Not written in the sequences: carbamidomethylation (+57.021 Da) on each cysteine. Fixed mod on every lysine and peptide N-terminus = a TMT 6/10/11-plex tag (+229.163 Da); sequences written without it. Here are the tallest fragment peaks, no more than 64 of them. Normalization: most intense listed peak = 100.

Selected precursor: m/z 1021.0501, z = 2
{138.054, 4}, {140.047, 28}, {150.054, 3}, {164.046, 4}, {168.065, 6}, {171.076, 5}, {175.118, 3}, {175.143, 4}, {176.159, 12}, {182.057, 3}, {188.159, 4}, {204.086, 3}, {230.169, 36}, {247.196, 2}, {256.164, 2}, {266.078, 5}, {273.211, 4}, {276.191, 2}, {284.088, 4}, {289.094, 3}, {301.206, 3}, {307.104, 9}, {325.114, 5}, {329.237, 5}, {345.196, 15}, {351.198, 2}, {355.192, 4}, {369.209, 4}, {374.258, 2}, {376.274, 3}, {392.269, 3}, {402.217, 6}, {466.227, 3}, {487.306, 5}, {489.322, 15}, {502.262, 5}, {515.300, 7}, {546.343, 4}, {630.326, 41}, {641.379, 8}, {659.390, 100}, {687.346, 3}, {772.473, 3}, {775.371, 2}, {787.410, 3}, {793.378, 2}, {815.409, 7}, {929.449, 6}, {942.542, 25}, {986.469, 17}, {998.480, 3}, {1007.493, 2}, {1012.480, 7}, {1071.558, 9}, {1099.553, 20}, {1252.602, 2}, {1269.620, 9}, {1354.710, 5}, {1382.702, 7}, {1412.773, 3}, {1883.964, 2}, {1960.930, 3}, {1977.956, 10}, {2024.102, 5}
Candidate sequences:
#1 DGLDGQNGLP[Oxidation]GIP[Oxidation]GP[Oxidation]K - 75%
Measured neutral mass: 2040.086 Da
Interpreted peaks: 659.390 -> y4, 630.326 -> b4, 230.169 -> intact tag, 942.542 -> y7, 1099.553 -> b9, 986.469 -> b8, 345.196 -> b1, 489.322 -> y2, 1071.558 -> a9, 1269.620 -> b11, 641.379 -> y4-H2O, 515.300 -> b3, 815.409 -> b6, 1382.702 -> b12, 929.449 -> b7, 402.217 -> b2, 487.306 -> a3, 1354.710 -> a12, 171.076 -> internal-P[Oxidation]G, 546.343 -> y3, 772.473 -> y5, 376.274 -> y1, 687.346 -> b5, 787.410 -> a6, 1252.602 -> b11-NH3

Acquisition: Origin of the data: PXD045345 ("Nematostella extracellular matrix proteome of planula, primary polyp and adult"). Taxon: Nematostella vectensis. Sample details: material: decellularized mesoglea (extracellular matrix). Protease: trypsin. Instrument: Q Exactive.